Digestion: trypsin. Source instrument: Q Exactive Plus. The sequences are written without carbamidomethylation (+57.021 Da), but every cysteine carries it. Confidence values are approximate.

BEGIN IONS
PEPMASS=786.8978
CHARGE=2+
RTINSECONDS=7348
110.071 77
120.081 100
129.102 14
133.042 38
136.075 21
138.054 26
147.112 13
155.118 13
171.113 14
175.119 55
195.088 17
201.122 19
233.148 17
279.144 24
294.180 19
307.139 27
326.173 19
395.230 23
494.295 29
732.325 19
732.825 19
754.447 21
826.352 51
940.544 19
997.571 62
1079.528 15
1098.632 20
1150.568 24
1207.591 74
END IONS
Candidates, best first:
  GSDNTTGSVFIVTFK: 99%
PTMs: none
Precursor error: -1.3 ppm
Backbone bonds with an ion: 7 of 14
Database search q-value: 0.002
From protein: DNA/RNA-binding protein Alba 4, putative (PBANKA_1360300, A0A509AQX1)
Residues: 226-240
Observed mass: 1571.781 Da
Peak annotations:
ion	m/z
y1	147.112
y2	294.180
y3	395.230
y4	494.295
y6	754.447
y8	940.544
y9	997.571
y1-18	129.102
immonium F	120.081